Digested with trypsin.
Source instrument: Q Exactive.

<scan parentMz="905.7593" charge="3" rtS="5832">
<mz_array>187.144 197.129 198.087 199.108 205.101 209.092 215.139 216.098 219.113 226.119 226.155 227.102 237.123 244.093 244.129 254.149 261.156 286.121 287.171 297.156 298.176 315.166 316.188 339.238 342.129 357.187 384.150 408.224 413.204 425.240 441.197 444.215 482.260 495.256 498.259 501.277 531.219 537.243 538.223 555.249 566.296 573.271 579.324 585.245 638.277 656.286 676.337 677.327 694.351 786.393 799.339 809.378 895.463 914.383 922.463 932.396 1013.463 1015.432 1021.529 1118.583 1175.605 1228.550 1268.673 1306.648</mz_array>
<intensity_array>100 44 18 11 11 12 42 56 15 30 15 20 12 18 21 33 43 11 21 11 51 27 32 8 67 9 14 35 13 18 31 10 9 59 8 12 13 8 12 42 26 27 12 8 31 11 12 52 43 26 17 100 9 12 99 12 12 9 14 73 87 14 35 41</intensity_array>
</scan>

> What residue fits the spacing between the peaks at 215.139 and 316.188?
Observed difference: 101.049. Matching residue: threonine (T). Residue mass: 101.048.

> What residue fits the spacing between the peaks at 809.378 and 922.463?
For a gap of 113.085, the match is leucine or isoleucine (L/I), with residue mass 113.084.

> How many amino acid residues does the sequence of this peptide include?
It contains 25 residues.

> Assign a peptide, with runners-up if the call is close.
TLTMGSPEDVNTYMGPVIDQASFNK [high]

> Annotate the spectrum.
{"187.144": "a2", "197.129": "b2-H2O", "199.108": "int PE-CO", "209.092": "int PE-H2O", "215.139": "b2", "227.102": "int PE", "244.093": "int DQ", "244.129": "y2-NH3", "254.149": "int GPV", "261.156": "y2", "286.121": "int MGP", "298.176": "b3-H2O", "316.188": "b3", "342.129": "int PED", "408.224": "y3", "425.240": "int PVID", "441.197": "int PEDV", "495.256": "y4", "566.296": "y5", "573.271": "b6-H2O", "656.286": "int PEDVNT", "676.337": "y6-H2O", "677.327": "y6-NH3", "694.351": "y6", "809.378": "y7", "914.383": "b9-H2O", "922.463": "y8", "932.396": "b9", "1013.463": "b10-H2O", "1021.529": "y9", "1118.583": "y10", "1175.605": "y11", "1228.550": "b12-H2O", "1306.648": "y12"}
Likely co-fragmented peptide: SGAVVEPYLSTQWFVK/2 at m/z 905.97, with b3 216.098, b4 315.166, y7 895.463, y10 1268.673